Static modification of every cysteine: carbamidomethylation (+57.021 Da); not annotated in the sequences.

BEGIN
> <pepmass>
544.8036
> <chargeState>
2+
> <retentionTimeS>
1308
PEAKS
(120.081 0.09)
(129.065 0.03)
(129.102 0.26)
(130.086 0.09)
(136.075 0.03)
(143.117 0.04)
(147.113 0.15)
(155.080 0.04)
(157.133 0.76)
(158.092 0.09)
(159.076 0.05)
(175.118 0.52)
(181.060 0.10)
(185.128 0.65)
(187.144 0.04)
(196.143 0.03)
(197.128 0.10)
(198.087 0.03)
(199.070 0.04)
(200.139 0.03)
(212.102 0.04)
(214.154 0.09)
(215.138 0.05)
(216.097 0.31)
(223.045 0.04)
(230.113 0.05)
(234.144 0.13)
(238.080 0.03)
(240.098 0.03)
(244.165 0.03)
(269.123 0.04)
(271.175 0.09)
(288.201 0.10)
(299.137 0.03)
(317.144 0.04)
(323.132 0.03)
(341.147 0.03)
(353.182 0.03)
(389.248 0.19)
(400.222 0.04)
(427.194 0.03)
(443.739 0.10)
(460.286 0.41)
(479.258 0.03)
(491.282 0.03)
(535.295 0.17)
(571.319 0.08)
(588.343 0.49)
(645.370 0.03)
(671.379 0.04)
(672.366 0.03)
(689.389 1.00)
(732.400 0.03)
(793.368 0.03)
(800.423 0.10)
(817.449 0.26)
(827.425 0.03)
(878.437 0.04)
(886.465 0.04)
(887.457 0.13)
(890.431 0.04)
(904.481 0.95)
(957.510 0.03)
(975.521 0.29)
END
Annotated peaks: 175.118 y1 | 288.201 y2 | 389.248 y3 | 460.286 y4 | 588.343 y5 | 689.389 y6 | 817.449 y7 | 904.481 y8 | 975.521 y9 | 185.128 b2 | 400.222 b4 | 158.092 y1-NH3 | 271.175 y2-NH3 | 571.319 y5-NH3 | 671.379 y6-H2O | 672.366 y6-NH3 | 800.423 y7-NH3 | 886.465 y8-H2O | 887.457 y8-NH3 | 443.739 y8-H2O^2+ | 957.510 y9-H2O | 479.258 y9-H2O^2+ | 157.133 a2 | 244.165 a3 | 159.076 int(AS) | 187.144 int(TL-CO) | 197.128 int(TL-H2O) | 198.087 int(SQ-H2O) | 212.102 int(QT-H2O) | 215.138 int(TL) | 216.097 int(SQ) | 230.113 int(QT) | 317.144 int(SQT)
Hits: {"LASQTQATLR": "firm"}
Chemical formula: C45H81N15O16; Precursor mass error: -5.4 ppm; Cleavages seen: 9 of 9; Source protein: Laminin subunit gamma-3 (Lamc3, Q9R0B6); Location: 1437-1446; Organism: Mus musculus; Measured neutral mass: 1087.593 Da; Residues whose order the peaks leave open: none

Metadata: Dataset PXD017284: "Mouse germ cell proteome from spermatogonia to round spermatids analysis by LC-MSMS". The sample is from Mus musculus. Recorded for this sample: material: male germ cells; fraction: fraction 3. The protease used was trypsin. The instrument was Q Exactive HF, and the fragmentation method was HCD.